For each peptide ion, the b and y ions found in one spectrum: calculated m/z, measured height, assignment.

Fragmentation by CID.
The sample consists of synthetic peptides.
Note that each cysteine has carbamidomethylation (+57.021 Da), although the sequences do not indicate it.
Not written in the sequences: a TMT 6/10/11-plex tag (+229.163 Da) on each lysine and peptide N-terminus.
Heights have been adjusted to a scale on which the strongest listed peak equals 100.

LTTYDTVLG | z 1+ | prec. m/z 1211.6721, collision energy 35
Peak: 1023.556 / 100 <b7>
Peak: 1136.640 / 85 <b8>
Peak: 823.440 / 81 <b5>
Peak: 924.488 / 49 <b6>
Peak: 708.413 / 10 <b4>
Peak: 545.350 / 7 <b3>
Peak: 444.302 / 5 <b2>
Peak: 343.254 / 1 <b1>

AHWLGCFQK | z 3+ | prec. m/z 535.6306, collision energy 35
Peak: 504.334 / 100 <y2>
Peak: 376.276 / 85 <y1>
Peak: 438.266 / 80 <b2>
Peak: 312.676 / 78 <b3²⁺>
Peak: 651.403 / 78 <y3>
Peak: 868.455 / 69 <y5>
Peak: 477.745 / 55 <b6²⁺>
Peak: 397.729 / 52 <b5²⁺>
Peak: 615.308 / 52 <b8²⁺>
Peak: 369.218 / 50 <b4²⁺>
Peak: 737.430 / 35 <b4>
Peak: 624.346 / 33 <b3>
Peak: 406.220 / 32 <y4²⁺>
Peak: 551.279 / 30 <b7²⁺>
Peak: 794.451 / 27 <b5>
Peak: 652.842 / 24 <y8²⁺>
Peak: 584.313 / 18 <y7²⁺>
Peak: 811.433 / 16 <y4>
Peak: 326.205 / 13 <y3²⁺>
Peak: 491.273 / 13 <y6²⁺>
Peak: 434.731 / 7 <y5²⁺>
Peak: 954.482 / 7 <b6>
Peak: 301.207 / 5 <b1>
Peak: 981.539 / 4 <y6>
Peak: 252.671 / 3 <y2²⁺>
Peak: 219.637 / 2 <b2²⁺>
Peak: 1101.550 / 2 <b7>

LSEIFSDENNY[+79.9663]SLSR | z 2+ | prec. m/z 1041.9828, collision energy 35
Peak: 1021.540 / 100 <b7>
Peak: 819.481 / 44 <b5>
Peak: 672.413 / 41 <b4>
Peak: 559.329 / 38 <b3>
Peak: 1264.626 / 37 <b9>
Peak: 933.383 / 30 <y7>
Peak: 1411.553 / 27 <y11>
Peak: 1062.425 / 23 <y8>
Peak: 1150.583 / 21 <b8>
Peak: 906.513 / 17 <b6>
Peak: 1524.637 / 17 <y12>
Peak: 1177.452 / 15 <y9>
Peak: 343.254 / 13 <b1>
Peak: 430.286 / 12 <b2>
Peak: 1740.711 / 12 <y14>
Peak: 531.716 / 9 <y8²⁺>
Peak: 705.297 / 7 <y5>
Peak: 870.859 / 6 <y14²⁺>
Peak: 1908.847 / 6 <b14>
Peak: 462.267 / 5 <y4>
Peak: 1378.669 / 5 <b10>
Peak: 1621.698 / 5 <b11>
Peak: 762.822 / 4 <y12²⁺>
Peak: 375.235 / 3 <y3>
Peak: 827.343 / 3 <y13²⁺>
Peak: 1653.679 / 3 <y13>
Peak: 1708.730 / 3 <b12>
Peak: 1821.815 / 3 <b13>
Peak: 589.230 / 2 <y9²⁺>
Peak: 706.280 / 2 <y11²⁺>

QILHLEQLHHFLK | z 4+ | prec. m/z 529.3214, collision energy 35
Peak: 671.396 / 100 <b9²⁺>
Peak: 697.411 / 90 <y9²⁺>
Peak: 493.619 / 82 <b10³⁺>
Peak: 489.360 / 80 <y2>
Peak: 636.428 / 78 <y3>
Peak: 387.247 / 66 <y4²⁺>
Peak: 584.397 / 54 <b3>
Peak: 602.866 / 52 <b8²⁺>
Peak: 546.324 / 47 <b7²⁺>
Peak: 510.963 / 41 <y10³⁺>
Peak: 361.232 / 34 <b4²⁺>
Peak: 376.276 / 33 <y1>
Peak: 542.642 / 26 <b11³⁺>
Peak: 640.869 / 25 <y8²⁺>
Peak: 471.313 / 23 <b2>
Peak: 482.295 / 18 <b6²⁺>
Peak: 765.941 / 15 <y10²⁺>
Peak: 580.337 / 14 <b12³⁺>
Peak: 739.925 / 14 <b10²⁺>
Peak: 417.774 / 12 <b5²⁺>
Peak: 773.487 / 12 <y4>
Peak: 455.777 / 11 <y5²⁺>
Peak: 721.456 / 11 <b4>
Peak: 512.319 / 10 <y6²⁺>
Peak: 576.348 / 9 <y7²⁺>
Peak: 586.352 / 9 <y12³⁺>
Peak: 465.277 / 8 <y9³⁺>
Peak: 1204.725 / 8 <b8>
Peak: 447.933 / 7 <b9³⁺>
Peak: 358.229 / 6 <b1>
Peak: 834.540 / 3 <b5>
Peak: 963.582 / 3 <b6>
Peak: 258.501 / 2 <y4³⁺>
Peak: 548.658 / 2 <y11³⁺>
Peak: 813.459 / 2 <b11²⁺>
Peak: 910.546 / 2 <y5>
Peak: 1091.641 / 2 <b7>
Peak: 341.882 / 1 <y6³⁺>
Peak: 879.025 / 1 <y12²⁺>

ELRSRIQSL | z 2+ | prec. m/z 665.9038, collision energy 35
Peak: 486.801 / 100 <y8²⁺>
Peak: 600.357 / 88 <b8²⁺>
Peak: 359.213 / 24 <b1>
Peak: 972.595 / 24 <y8>
Peak: 430.259 / 17 <y7²⁺>
Peak: 436.269 / 17 <b5²⁺>
Peak: 556.841 / 16 <b7²⁺>
Peak: 703.410 / 16 <y6>
Peak: 628.398 / 12 <b3>
Peak: 472.297 / 5 <b2>
Peak: 616.378 / 5 <y5>
Peak: 859.511 / 5 <y7>
Peak: 492.811 / 4 <b6²⁺>
Peak: 358.219 / 3 <b4²⁺>
Peak: 219.134 / 1 <y2>
Peak: 715.430 / 1 <b4>
Peak: 871.531 / 1 <b5>

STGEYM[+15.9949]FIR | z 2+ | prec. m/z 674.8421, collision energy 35
Peak: 604.314 / 100 <b4>
Peak: 745.370 / 65 <y5>
Peak: 767.377 / 34 <b5>
Peak: 914.413 / 34 <b6>
Peak: 1174.565 / 34 <b8>
Peak: 1061.481 / 30 <b7>
Peak: 418.250 / 21 <b2>
Peak: 931.434 / 20 <y7>
Peak: 435.271 / 16 <y3>
Peak: 1032.482 / 16 <y8>
Peak: 317.202 / 11 <b1>
Peak: 475.271 / 7 <b3>
Peak: 874.413 / 6 <y6>
Peak: 582.307 / 5 <y4>
Peak: 288.203 / 4 <y2>
Peak: 516.745 / 2 <y8²⁺>

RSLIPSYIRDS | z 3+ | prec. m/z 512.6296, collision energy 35
Peak: 837.410 / 100 <y7>
Peak: 419.209 / 78 <y7²⁺>
Peak: 350.239 / 53 <b4²⁺>
Peak: 475.751 / 47 <y8²⁺>
Peak: 653.325 / 47 <y5>
Peak: 699.471 / 47 <b4>
Peak: 740.357 / 47 <y6>
Peak: 293.697 / 40 <b3²⁺>
Peak: 490.262 / 40 <y4>
Peak: 523.813 / 35 <b7²⁺>
Peak: 442.282 / 28 <b6²⁺>
Peak: 580.355 / 28 <b8²⁺>
Peak: 237.155 / 25 <b2²⁺>
Peak: 398.766 / 18 <b5²⁺>
Peak: 586.387 / 12 <b3>
Peak: 377.178 / 10 <y3>
Peak: 193.639 / 8 <b1²⁺>
Peak: 370.682 / 8 <y6²⁺>
Peak: 1063.578 / 8 <y9>
Peak: 327.166 / 5 <y5²⁺>
Peak: 532.293 / 5 <y9²⁺>
Peak: 658.406 / 5 <b9²⁺>
Peak: 715.919 / 5 <b10²⁺>
Peak: 883.556 / 5 <b6>
Peak: 1046.620 / 5 <b7>
Peak: 386.271 / 3 <b1>
Peak: 473.303 / 3 <b2>
Peak: 950.494 / 3 <y8>

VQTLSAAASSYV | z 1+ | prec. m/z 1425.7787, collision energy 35
Peak: 900.535 / 100 <b7>
Peak: 971.572 / 97 <b8>
Peak: 1058.604 / 58 <b9>
Peak: 829.498 / 52 <b6>
Peak: 758.461 / 42 <b5>
Peak: 671.429 / 36 <b4>
Peak: 558.345 / 18 <b3>
Peak: 1145.636 / 16 <b10>
Peak: 1308.700 / 14 <b11>
Peak: 457.297 / 12 <b2>
Peak: 1097.547 / 2 <y11>

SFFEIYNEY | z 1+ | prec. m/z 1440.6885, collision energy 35
Peak: 1259.615 / 100 <b8>
Peak: 740.382 / 72 <b4>
Peak: 853.466 / 71 <b5>
Peak: 1016.529 / 49 <b6>
Peak: 1130.572 / 42 <b7>
Peak: 611.339 / 13 <b3>
Peak: 464.271 / 6 <b2>

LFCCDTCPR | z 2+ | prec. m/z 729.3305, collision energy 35
Peak: 533.250 / 100 <y4>
Peak: 925.411 / 99 <b5>
Peak: 1115.407 / 25 <y8>
Peak: 343.254 / 13 <b1>
Peak: 968.338 / 12 <y7>
Peak: 1186.489 / 12 <b7>
Peak: 490.323 / 9 <b2>
Peak: 650.353 / 6 <b3>
Peak: 1026.459 / 6 <b6>
Peak: 808.308 / 5 <y6>
Peak: 272.172 / 4 <y2>
Peak: 810.384 / 3 <b4>
Peak: 432.202 / 2 <y3>
Peak: 648.277 / 2 <y5>
Peak: 1283.542 / 2 <b8>

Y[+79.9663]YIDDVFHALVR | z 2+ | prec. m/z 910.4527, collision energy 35
Peak: 841.504 / 100 <y7>
Peak: 864.374 / 92 <b4>
Peak: 979.401 / 84 <b5>
Peak: 956.531 / 60 <y8>
Peak: 717.321 / 34 <b9²⁺>
Peak: 773.863 / 27 <b10²⁺>
Peak: 595.367 / 22 <y5>
Peak: 636.263 / 22 <b2>
Peak: 742.436 / 22 <y6>
Peak: 823.397 / 18 <b11²⁺>
Peak: 1078.470 / 18 <b6>
Peak: 1225.538 / 18 <b7>
Peak: 749.347 / 17 <b3>
Peak: 1071.558 / 17 <y9>
Peak: 1645.786 / 17 <b11>
Peak: 473.200 / 16 <b1>
Peak: 458.309 / 12 <y4>
Peak: 1347.706 / 12 <y11>
Peak: 681.802 / 9 <b8²⁺>
Peak: 1184.642 / 9 <y10>
Peak: 1362.597 / 7 <b8>
Peak: 1433.634 / 6 <b9>
Peak: 387.271 / 5 <y3>
Peak: 674.356 / 4 <y11²⁺>
Peak: 1546.718 / 4 <b10>
Peak: 592.825 / 3 <y10²⁺>
Peak: 274.187 / 2 <y2>
Peak: 371.722 / 1 <y6²⁺>
Peak: 478.769 / 1 <y8²⁺>

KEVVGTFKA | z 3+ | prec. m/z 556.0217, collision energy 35
Peak: 358.739 / 100 <b2²⁺>
Peak: 408.273 / 83 <b3²⁺>
Peak: 457.807 / 77 <b4²⁺>
Peak: 752.450 / 57 <y5>
Peak: 851.519 / 35 <y6>
Peak: 486.318 / 34 <b5²⁺>
Peak: 475.797 / 20 <y7²⁺>
Peak: 594.381 / 20 <y3>
Peak: 536.842 / 18 <b6²⁺>
Peak: 447.313 / 17 <y2>
Peak: 695.429 / 14 <y4>
Peak: 950.587 / 12 <y7>
Peak: 610.376 / 11 <b7²⁺>
Peak: 294.218 / 8 <b1²⁺>
Peak: 540.319 / 8 <y8²⁺>
Peak: 815.539 / 8 <b3>
Peak: 716.471 / 5 <b2>
Peak: 1079.630 / 5 <y8>
Peak: 587.428 / 3 <b1>
Peak: 914.608 / 3 <b4>
Peak: 971.629 / 3 <b5>
Peak: 1072.677 / 3 <b6>

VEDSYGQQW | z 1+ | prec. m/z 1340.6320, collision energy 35
Peak: 1136.542 / 100 <b8>
Peak: 1008.484 / 71 <b7>
Peak: 573.308 / 65 <b3>
Peak: 823.404 / 26 <b5>
Peak: 880.425 / 21 <b6>
Peak: 660.340 / 18 <b4>
Peak: 458.281 / 9 <b2>
Peak: 1012.401 / 2 <y8>

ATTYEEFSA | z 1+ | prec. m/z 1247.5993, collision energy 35
Peak: 924.451 / 100 <b6>
Peak: 1071.520 / 99 <b7>
Peak: 1158.552 / 65 <b8>
Peak: 795.409 / 53 <b5>
Peak: 666.366 / 17 <b4>
Peak: 503.303 / 10 <b3>
Peak: 402.255 / 4 <b2>